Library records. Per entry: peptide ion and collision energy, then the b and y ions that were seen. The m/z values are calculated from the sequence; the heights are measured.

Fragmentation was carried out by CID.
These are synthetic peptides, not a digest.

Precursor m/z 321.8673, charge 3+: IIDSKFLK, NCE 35
[130.602,2] "y2++"
[147.113,2] "y1"
[204.136,1] "y3++"
[227.175,13] "b2"
[260.197,1] "y2"
[279.168,6] "b5++"
[311.700,100] "y5++"
[342.202,34] "b3"
[369.213,68] "y6++"
[407.265,4] "y3"
[409.245,2] "b7++"
[425.755,91] "y7++"
[622.392,1] "y5"

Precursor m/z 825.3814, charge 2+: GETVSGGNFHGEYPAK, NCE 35
[288.119,2] "b3"
[315.203,14] "y3"
[387.187,2] "b4"
[474.219,1] "b5"
[478.266,11] "y4"
[531.241,3] "b6"
[586.752,1] "b12++"
[588.775,9] "y11++"
[607.309,2] "y5"
[632.291,18] "y12++"
[664.330,16] "y6"
[668.284,1] "b13++"
[681.826,24] "y13++"
[796.871,6] "y15++"
[801.389,100] "y7"
[849.374,1] "b9"
[948.457,8] "y8"
[986.433,19] "b10"
[1062.500,10] "y9"
[1119.522,6] "y10"
[1172.497,14] "b12"
[1176.543,17] "y11"
[1263.575,18] "y12"
[1335.560,22] "b13"
[1362.644,2] "y13"
[1432.613,1] "b14"
[1503.650,4] "b15"

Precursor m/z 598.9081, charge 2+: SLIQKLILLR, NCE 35
[175.119,4] "y1"
[201.123,15] "b2"
[288.203,11] "y2"
[314.207,11] "b3"
[378.279,4] "y6++"
[401.287,34] "y3"
[442.266,14] "b4"
[498.850,82] "y8++"
[514.371,54] "y4"
[555.392,13] "y9++"
[570.361,13] "b5"
[627.455,100] "y5"
[683.445,23] "b6"
[755.550,92] "y6"
[796.529,15] "b7"
[883.609,74] "y7"
[909.613,8] "b8"
[996.693,19] "y8"
[1022.697,10] "b9"

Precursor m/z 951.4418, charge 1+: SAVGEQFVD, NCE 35
[315.166,2] "b4"
[444.209,3] "b5"
[508.240,5] "y4"
[572.267,10] "b6"
[694.304,4] "y6"
[719.336,48] "b7"
[793.373,24] "y7"
[818.404,100] "b8"
[864.410,1] "y8"

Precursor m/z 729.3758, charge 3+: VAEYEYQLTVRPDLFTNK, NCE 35
[300.155,5] "b3"
[463.219,3] "b4"
[495.772,13] "y8++"
[545.306,7] "y9++"
[592.261,6] "b5"
[595.830,21] "y10++"
[622.356,2] "y5"
[652.372,15] "y11++"
[676.846,12] "b11++"
[716.401,18] "y12++"
[755.325,2] "b6"
[797.933,48] "y13++"
[834.436,12] "y7"
[862.454,47] "y14++"
[883.383,2] "b7"
[943.986,87] "y15++"
[990.537,2] "y8"
[996.467,3] "b8"
[1008.507,100] "y16++"
[1044.026,30] "y17++"

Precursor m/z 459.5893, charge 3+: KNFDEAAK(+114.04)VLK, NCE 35
[147.113,21] "y1"
[180.136,1] "y3++"
[243.145,12] "b2"
[253.124,2] "b4++"
[260.197,20] "y2"
[301.205,10] "y4++"
[317.645,5] "b5++"
[336.724,46] "y5++"
[353.164,7] "b6++"
[359.265,30] "y3"
[372.242,30] "y6++"
[388.682,12] "b7++"
[390.214,20] "b3"
[436.764,18] "y7++"
[494.277,13] "y8++"
[505.241,20] "b4"
[509.751,20] "b8++"
[559.285,41] "b9++"
[567.811,12] "y9++"
[601.403,64] "y4"
[615.828,100] "b10++"
[624.833,18] "y10++"
[634.283,44] "b5"
[672.440,35] "y5"
[705.320,36] "b6"
[743.477,6] "y6"
[776.357,25] "b7"
[1018.495,1] "b8"

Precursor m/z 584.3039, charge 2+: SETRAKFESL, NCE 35
[217.082,8] "b2"
[219.134,12] "y2"
[312.174,3] "y5++"
[337.185,1] "b6++"
[348.177,2] "y3"
[410.719,13] "b7++"
[474.231,13] "b4"
[475.241,35] "b8++"
[476.267,100] "y8++"
[495.245,9] "y4"
[518.757,39] "b9++"
[540.788,4] "y9++"
[545.268,11] "b5"
[623.340,4] "y5"
[673.363,53] "b6"
[694.377,5] "y6"
[820.431,29] "b7"
[850.478,2] "y7"
[949.474,24] "b8"
[951.526,8] "y8"

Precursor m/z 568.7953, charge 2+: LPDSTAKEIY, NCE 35
[182.081,15] "y1"
[211.144,4] "b2"
[295.165,6] "y2"
[326.171,5] "b3"
[357.195,1] "b7++"
[413.203,9] "b4"
[421.716,16] "b8++"
[424.208,1] "y3"
[478.258,54] "b9++"
[512.253,100] "y9++"
[514.251,3] "b5"
[552.303,6] "y4"
[585.288,6] "b6"
[623.340,9] "y5"
[713.383,9] "b7"
[724.388,6] "y6"
[811.420,11] "y7"
[842.425,24] "b8"
[926.447,20] "y8"
[955.509,53] "b9"
[1023.499,7] "y9"

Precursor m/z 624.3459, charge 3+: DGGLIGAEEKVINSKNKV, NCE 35
[230.077,11] "b3"
[343.161,18] "b4"
[401.743,2] "y7++"
[456.245,6] "b5"
[485.746,1] "b10++"
[513.267,1] "b6"
[515.324,3] "y9++"
[535.280,2] "b11++"
[575.351,4] "y5"
[579.846,5] "y10++"
[591.822,7] "b12++"
[644.367,4] "y11++"
[679.886,11] "y12++"
[689.394,8] "y6"
[708.396,72] "y13++"
[756.407,6] "b15++"
[764.938,100] "y14++"
[802.478,3] "y7"
[813.428,1] "b16++"
[821.480,7] "y15++"
[842.389,2] "b9"
[849.991,6] "y16++"
[877.476,6] "b17++"
[878.502,3] "y17++"
[970.484,1] "b10"
[1069.552,3] "b11"

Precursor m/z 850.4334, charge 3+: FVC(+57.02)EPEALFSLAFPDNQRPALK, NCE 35
[407.175,5] "b3"
[519.788,1] "y9++"
[536.217,4] "b4"
[593.322,1] "y10++"
[728.899,1] "y13++"
[762.313,8] "b6"
[802.433,4] "y14++"
[826.489,2] "y7"
[833.350,2] "b7"
[858.975,2] "y15++"
[894.494,3] "y16++"
[959.015,1] "y17++"
[1007.541,100] "y18++"
[1038.569,2] "y9"
[1072.063,28] "y19++"
[1152.078,74] "y20++"

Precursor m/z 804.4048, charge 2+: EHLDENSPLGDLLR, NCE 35
[267.109,14] "b2"
[288.203,7] "y2"
[380.193,18] "b3"
[401.287,29] "y3"
[495.220,11] "b4"
[516.314,11] "y4"
[573.336,36] "y5"
[624.262,14] "b5"
[671.354,7] "y12++"
[686.420,7] "y6"
[738.305,18] "b6"
[739.884,21] "y13++"
[783.472,100] "y7"
[825.337,14] "b7"
[870.504,57] "y8"
[984.547,61] "y9"
[1035.474,7] "b9"
[1092.496,4] "b10"
[1113.590,32] "y10"
[1207.523,11] "b11"
[1228.617,68] "y11"
[1341.701,57] "y12"
[1433.691,11] "b13"